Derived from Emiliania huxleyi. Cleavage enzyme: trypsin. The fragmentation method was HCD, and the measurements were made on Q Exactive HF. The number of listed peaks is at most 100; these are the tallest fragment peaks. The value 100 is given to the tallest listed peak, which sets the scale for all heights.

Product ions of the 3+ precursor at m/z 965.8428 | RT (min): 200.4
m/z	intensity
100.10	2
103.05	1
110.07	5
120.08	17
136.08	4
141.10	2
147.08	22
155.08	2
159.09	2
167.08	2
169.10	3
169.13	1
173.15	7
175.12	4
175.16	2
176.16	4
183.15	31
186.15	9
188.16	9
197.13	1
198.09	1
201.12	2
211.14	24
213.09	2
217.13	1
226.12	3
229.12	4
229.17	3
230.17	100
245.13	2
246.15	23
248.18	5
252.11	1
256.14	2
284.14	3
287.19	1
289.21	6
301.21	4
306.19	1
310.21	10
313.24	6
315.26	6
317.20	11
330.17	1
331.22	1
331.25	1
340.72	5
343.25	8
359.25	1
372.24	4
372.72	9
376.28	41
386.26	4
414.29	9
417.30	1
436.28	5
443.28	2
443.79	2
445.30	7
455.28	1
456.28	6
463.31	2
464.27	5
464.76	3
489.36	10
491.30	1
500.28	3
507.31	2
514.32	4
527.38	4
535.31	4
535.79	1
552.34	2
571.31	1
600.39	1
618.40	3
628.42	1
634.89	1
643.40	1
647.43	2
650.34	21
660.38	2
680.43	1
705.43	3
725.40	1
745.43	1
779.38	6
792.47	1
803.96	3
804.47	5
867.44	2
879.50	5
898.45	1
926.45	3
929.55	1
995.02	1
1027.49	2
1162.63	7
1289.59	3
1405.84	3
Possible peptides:
- [TMT6plex]-SFADEFTFDSK[TMT6plex]PWSSSEIK[TMT6plex] (firm, 99%)
Modifications: a TMT 6/10/11-plex tag on the N-terminus, a TMT 6/10/11-plex tag on K11 and a TMT 6/10/11-plex tag on K19; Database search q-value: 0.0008; Order taken from the database: F8-D9, S10-K11, P12-W13
Assigned peaks: 120.08 = immonium F; 159.09 = immonium W; 230.17 = intact tag; 289.21 = a1; 317.20 = b1; 359.25 = y1-NH3; 376.28 = y1; 436.28 = a2; 464.27 = b2; 489.36 = y2; 507.31 = a3; 535.31 = b3; 600.39 = y3-H2O; 618.40 = y3; 650.34 = b4; 705.43 = y4; 779.38 = b5; 792.47 = y5; 803.96 = y10(2+); 804.47 = y10(2+) iso1; 867.44 = b11(2+); 879.50 = y6; 898.45 = a6; 926.45 = b6; 1027.49 = b7; 1162.63 = y8; 1289.59 = b9